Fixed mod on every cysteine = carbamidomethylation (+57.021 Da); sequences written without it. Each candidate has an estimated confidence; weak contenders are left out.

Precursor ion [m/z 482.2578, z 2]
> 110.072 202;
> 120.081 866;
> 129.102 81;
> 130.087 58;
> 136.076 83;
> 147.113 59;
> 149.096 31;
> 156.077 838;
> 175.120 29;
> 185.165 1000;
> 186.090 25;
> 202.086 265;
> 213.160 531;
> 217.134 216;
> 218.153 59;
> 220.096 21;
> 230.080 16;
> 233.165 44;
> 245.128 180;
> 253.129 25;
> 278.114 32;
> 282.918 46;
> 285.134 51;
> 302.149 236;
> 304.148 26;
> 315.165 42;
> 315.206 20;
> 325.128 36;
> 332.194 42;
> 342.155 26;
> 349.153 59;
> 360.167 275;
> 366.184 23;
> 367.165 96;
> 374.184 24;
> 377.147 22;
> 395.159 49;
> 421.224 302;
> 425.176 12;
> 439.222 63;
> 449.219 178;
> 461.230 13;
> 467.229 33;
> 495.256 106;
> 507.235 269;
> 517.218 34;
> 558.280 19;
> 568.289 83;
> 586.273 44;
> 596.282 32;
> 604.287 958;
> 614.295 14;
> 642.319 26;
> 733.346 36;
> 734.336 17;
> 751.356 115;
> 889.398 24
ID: VLFPFGFH
Posterior probability: 0.99
Formula: C51H66N10O9; Theoretical neutral mass: 962.5014 Da; Bonds covered: 5 of 7; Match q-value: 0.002; Stretches of unproven order: V1-L2, G6-F7
Fragment assignments: 110.072 = H immonium | 120.081 = F immonium | 156.077 = y1 | 185.165 = a2 | 213.160 = b2 | 217.134 = internal-FP-CO | 245.128 = internal-FP | 285.134 = y2-H2O | 302.149 = internal-PFG | 342.155 = y3-H2O | 360.167 = y3 | 449.219 = internal-FPFG | 507.235 = y4 | 604.287 = y5 | 751.356 = y6

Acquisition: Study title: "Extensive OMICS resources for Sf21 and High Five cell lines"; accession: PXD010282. Species listed for the study: Spodoptera frugiperda and Trichoplusia ni. Recorded for this sample: strain: Sf21; material: cells; extract: tryptic peptides, high pH reversed-phase prefractionated; method: MaxQuant Andromeda peak list, HCD FTMS. Digested with trypsin. Multiply charged fragments may be listed at their singly charged m/z, since the data were charge-deconvoluted.